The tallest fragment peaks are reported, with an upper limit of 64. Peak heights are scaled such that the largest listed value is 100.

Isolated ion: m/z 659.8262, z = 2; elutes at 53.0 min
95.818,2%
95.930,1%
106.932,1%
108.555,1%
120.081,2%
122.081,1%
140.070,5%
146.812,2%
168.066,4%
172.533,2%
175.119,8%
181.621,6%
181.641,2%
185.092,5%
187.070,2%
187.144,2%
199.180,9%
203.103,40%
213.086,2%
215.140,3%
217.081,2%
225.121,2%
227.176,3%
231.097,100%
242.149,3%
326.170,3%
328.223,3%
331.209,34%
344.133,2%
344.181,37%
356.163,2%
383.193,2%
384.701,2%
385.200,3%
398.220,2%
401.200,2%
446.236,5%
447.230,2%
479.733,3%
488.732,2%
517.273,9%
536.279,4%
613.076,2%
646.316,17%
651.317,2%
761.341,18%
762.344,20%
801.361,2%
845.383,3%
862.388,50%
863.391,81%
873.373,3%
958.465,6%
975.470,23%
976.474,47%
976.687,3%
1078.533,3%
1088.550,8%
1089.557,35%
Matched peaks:
  175.119 y1
  331.209 y3
  446.236 y4
  517.273 y5
  646.316 y6
  761.341 y7
  862.388 y8
  975.470 y9
  1088.550 y10
  231.097 b2
  344.181 b3
  213.086 b2-H2O
  326.170 b3-H2O
  203.103 a2
  651.317 p-NH3++
  187.070 int AD
  187.144 int LT-CO
  199.180 int LL-CO
  215.140 int LT
  217.081 int TD
  227.176 int LL
  328.223 int LLT
Top hit: TELLTDEADGVR
Certainty: 0.99
Modifications: none; Chemical formula: C54H91N15O23; Error: -2.6 ppm; Matched intensity: 58%; Cleavages seen: 9 of 11; Organism: Arabidopsis thaliana; Measured neutral mass: 1317.638 Da; Residues the ladder does not order: T1-E2, G10-V11

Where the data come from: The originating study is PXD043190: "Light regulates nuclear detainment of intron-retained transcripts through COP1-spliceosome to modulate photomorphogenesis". Source organism: Arabidopsis thaliana. Conditions of this sample: genotype: DCS2 overexpression (YFP tag); treatment: immunoprecipitation bait DCS2 (YFP tag). Enzyme used for proteolysis: trypsin. Which instrument and fragmentation? Orbitrap Fusion and HCD.